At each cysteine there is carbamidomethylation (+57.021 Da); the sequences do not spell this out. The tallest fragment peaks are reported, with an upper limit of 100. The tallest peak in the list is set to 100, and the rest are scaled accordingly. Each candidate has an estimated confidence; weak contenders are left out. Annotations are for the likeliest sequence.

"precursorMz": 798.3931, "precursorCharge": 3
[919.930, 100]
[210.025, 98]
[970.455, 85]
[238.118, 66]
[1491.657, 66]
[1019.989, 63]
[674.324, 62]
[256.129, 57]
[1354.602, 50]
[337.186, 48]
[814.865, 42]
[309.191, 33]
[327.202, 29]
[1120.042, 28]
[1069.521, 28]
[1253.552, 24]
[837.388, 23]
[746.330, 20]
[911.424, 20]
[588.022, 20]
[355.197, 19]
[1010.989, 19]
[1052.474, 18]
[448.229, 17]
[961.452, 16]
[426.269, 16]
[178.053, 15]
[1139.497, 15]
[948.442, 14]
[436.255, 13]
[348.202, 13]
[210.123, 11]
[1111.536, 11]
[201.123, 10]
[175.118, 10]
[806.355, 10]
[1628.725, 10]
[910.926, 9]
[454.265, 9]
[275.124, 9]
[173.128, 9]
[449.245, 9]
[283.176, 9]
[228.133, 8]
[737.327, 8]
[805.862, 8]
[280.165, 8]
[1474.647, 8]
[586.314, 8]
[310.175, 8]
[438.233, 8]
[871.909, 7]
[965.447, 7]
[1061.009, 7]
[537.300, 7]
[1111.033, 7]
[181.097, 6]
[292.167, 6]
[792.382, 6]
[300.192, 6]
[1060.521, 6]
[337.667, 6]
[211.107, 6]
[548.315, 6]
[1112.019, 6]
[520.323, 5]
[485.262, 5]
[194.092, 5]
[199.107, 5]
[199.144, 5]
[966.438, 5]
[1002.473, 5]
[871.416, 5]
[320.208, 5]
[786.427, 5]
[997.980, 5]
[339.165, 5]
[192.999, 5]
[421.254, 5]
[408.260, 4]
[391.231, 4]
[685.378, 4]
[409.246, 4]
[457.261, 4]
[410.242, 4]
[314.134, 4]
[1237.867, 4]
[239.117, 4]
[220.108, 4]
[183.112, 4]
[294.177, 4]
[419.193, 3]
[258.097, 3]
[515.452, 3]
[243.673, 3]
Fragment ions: 175.12 [y1], 448.23 [y3], 674.32 [y5], 337.67 [y5²⁺], 837.39 [y6], 419.19 [y6²⁺], 965.45 [y7], 1052.47 [y8], 1253.55 [y10], 1354.60 [y11], 1491.66 [y12], 746.33 [y12²⁺], 1628.73 [y13], 814.87 [y13²⁺], 919.93 [y15²⁺], 970.46 [y16²⁺], 1019.99 [y17²⁺], 1069.52 [y18²⁺], 1120.04 [y19²⁺], 256.13 [b3], 355.20 [b4], 454.27 [b5], 737.33 [y12-H2O²⁺], 805.86 [y13-H2O²⁺], 806.36 [y13-NH3²⁺], 910.93 [y15-H2O²⁺], 911.42 [y15-NH3²⁺], 961.45 [y16-H2O²⁺], 1010.99 [y17-H2O²⁺], 1060.52 [y18-H2O²⁺], 1061.01 [y18-NH3²⁺], 1111.03 [y19-H2O²⁺], 1111.54 [y19-NH3²⁺], 238.12 [b3-H2O], 337.19 [b4-H2O], 436.26 [b5-H2O], 537.30 [b6-H2O], 228.13 [a3], 327.20 [a4], 426.27 [a5], 792.38 [precursor-H2O³⁺], 173.13 [int TV-CO], 181.10 [int PT-H2O], 183.11 [int TV-H2O], 199.11 [int PT], 199.14 [int VV], 201.12 [int TV], 275.12 [int HH], 300.19 [int TVV], 314.13 [int PES], 348.20 [int PLH], 485.26 [int PLHH]
Shortlist: {"GPTVVTPLHHTNSSQYPESWR": "high"}
Modified residues: none | Precursor error: +0.6 ppm | Matched intensity: 74% | Bond coverage: 15 of 20 | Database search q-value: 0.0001 | Residues whose order the peaks leave open: G1-P2, P7-L8, N12-S13, P17-E18, S19-W20

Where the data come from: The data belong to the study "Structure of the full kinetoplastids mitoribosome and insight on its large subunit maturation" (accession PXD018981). The study's record names Leishmania tarentolae and Trypanosoma cruzi cruzi. The protein sample was treated with trypsin for digestion. Acquisition was done on Q Exactive.